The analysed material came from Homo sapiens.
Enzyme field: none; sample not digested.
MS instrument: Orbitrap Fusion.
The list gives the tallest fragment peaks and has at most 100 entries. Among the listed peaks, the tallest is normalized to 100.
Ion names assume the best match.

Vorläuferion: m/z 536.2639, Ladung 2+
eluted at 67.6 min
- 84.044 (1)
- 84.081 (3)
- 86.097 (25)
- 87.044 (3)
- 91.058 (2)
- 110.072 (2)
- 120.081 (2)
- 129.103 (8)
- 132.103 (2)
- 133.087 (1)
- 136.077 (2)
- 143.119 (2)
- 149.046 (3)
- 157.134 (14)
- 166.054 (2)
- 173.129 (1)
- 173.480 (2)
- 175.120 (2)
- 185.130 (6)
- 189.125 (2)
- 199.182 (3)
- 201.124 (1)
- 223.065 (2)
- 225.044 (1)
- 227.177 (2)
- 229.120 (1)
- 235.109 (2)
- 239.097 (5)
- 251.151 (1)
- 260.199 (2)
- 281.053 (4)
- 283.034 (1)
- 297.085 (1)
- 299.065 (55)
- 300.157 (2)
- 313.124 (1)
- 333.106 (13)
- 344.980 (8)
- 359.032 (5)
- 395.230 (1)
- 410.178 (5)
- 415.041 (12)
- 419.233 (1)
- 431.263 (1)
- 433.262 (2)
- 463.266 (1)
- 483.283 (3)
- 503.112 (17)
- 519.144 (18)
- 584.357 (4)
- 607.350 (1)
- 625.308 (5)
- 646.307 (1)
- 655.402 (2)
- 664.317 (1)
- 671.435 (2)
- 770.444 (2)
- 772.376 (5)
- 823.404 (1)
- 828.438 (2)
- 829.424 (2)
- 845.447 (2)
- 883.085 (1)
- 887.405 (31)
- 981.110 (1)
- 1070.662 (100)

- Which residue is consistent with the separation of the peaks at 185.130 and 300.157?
  It works out to 115.027, which fits aspartate (D) (residue mass 115.027).

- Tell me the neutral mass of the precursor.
  The value is 1070.513 Da, the product of (m/z − 1.00728) and 2.

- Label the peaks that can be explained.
  84.081 → imm(K-NH3)
86.097 → imm(L/I)
120.081 → imm(F)
157.134 → a2+
166.054 → y1+
185.130 → b2+
300.157 → b3+
313.124 → y2+
410.178 → y3+
625.308 → y5+
772.376 → y6+
823.404 → y7-CH4SO+
887.405 → y7+

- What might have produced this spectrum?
  AIDFSKPFM[+15.9949]
Match probability: 0.99

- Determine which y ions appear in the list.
  y1, y2, y3, y5, y6 and y7.

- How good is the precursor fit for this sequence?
  The error is +2.4 ppm relative to the theoretical m/z of 536.2626.

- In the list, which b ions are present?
  b2 and b3.